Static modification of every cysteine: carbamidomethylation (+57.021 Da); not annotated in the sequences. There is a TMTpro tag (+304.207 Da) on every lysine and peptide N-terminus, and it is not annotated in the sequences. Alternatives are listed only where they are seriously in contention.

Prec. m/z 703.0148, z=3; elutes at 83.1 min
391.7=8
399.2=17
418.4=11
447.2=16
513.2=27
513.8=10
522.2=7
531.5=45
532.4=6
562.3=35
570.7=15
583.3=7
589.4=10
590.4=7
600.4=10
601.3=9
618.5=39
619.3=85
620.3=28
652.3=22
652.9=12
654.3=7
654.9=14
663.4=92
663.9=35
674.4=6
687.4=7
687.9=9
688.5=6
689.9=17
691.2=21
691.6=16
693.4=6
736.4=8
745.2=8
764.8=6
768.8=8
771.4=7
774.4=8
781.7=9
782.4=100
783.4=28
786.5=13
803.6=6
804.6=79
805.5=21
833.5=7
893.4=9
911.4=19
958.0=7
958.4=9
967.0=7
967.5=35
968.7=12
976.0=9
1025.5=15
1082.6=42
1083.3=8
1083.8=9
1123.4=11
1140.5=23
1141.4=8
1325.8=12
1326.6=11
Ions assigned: 399.2 -> y3; 562.3 -> y4; 619.3 -> y5; 782.4 -> y6; 391.7 -> y6²⁺; 911.4 -> y7; 1025.5 -> y8; 513.2 -> y8²⁺; 1140.5 -> y9; 570.7 -> y9²⁺; 652.3 -> y10²⁺; 418.4 -> b1; 531.5 -> b2; 618.5 -> b3; 804.6 -> b4; 967.5 -> b5; 1082.6 -> b6; 1325.8 -> b8; 663.4 -> b8²⁺; 967.0 -> b13²⁺; 893.4 -> y7-H2O; 600.4 -> b3-H2O; 786.5 -> b4-H2O; 654.3 -> b8-H2O²⁺; 958.0 -> b13-H2O²⁺; 745.2 -> b9²⁺ or y11²⁺; 532.4 -> b2 M+1; 620.3 -> y5 M+1; 783.4 -> y6 M+1; 805.5 -> b4 M+1; 968.7 -> b5 M+1; 1141.4 -> y9 M+1; 1326.6 -> b8 M+1
Best candidate: LISWYDNEYGYSHR
Estimated confidence: 99%
Other candidates: none in contention
Modifications: only the fixed ones
Chemical formula: C91[13C]7H136N22[15N]2O28
Calculated monoisotopic mass: 2106.0131 Da
Mass error: +4.5 ppm
Cleavages seen: 12 of 13
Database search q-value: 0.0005
Observed mass: 2106.023 Da
Residues the ladder does not order: S12-H13

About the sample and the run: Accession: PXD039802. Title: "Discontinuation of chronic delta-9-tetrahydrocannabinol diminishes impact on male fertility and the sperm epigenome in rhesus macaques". Taxon: Macaca mulatta. Experimental condition: run type: fraction series; material: seminal fluid; mixed conditions: pre-THC, moderate THC, heavy THC and post-discontinuation samples plus pooled reference. The peptides come from proteins digested with trypsin. Measured on Orbitrap Fusion. Expect fragment mass errors of up to 0.5 m/z.